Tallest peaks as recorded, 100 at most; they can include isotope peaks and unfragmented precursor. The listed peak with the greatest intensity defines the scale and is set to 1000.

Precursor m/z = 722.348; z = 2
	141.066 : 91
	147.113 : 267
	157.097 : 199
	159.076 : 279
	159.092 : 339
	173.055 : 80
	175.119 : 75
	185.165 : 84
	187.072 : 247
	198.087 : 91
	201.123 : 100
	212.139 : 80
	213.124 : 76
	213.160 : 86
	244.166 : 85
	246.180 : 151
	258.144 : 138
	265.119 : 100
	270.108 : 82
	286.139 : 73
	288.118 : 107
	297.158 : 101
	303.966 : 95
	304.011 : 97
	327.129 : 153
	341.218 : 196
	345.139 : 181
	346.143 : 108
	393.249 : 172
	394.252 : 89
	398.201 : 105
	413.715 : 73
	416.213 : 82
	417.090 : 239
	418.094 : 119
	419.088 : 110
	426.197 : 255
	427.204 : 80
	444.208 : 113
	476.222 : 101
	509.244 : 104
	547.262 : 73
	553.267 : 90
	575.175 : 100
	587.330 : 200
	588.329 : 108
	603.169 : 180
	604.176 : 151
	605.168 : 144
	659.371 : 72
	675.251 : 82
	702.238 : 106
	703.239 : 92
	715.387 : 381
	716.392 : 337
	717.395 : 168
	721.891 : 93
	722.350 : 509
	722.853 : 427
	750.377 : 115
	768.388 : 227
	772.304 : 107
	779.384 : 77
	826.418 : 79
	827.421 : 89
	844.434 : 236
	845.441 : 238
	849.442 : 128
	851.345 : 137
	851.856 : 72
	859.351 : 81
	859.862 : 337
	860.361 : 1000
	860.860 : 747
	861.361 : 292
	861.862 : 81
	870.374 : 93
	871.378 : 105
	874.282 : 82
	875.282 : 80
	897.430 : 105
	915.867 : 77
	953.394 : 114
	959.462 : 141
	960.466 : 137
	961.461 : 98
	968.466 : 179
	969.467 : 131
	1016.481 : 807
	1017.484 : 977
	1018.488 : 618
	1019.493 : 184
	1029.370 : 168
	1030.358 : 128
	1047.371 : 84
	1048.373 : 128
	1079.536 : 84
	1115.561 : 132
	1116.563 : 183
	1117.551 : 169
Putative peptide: (pyro)-QQVHAEPFYWR
Conf.: 0.90
Mods: cyclisation to pyroglutamate on the N-terminus | Chemical formula: C69H90N18O17 | Calculated monoisotopic mass: 1442.6731 Da | Share of listed intensity explained: 13% | Protein: Basement membrane-specific heparan sulfate proteoglycan core protein (LAMA1, F1MEG3) | Protein positions: 1213-1223 | Protein's organism: Bos taurus | Neutral mass: 1442.681 Da | Stretches of unproven order: Q1-V3, P7-W10
Annotation:
  175.12 y1
  768.39 y5
  897.43 y6
  968.47 y7
  553.27 y8²⁺
  476.22 b4
  547.26 b5
  722.35 parent²⁺
  159.09 imm W
  722.85 parent²⁺ iso1
  969.47 y7 iso1

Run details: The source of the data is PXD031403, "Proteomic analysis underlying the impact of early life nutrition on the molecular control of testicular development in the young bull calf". Material from Bos taurus was analysed. Testis tissue homogenized, digested with PreOmics iST kit; label-free DDA on Q Exactive HF-X with M-Class UPLC, C18 column, 85 min gradient. Recorded for this sample: material: testes parenchyma. Digestion of the proteins employed trypsin. Fragmented using HCD.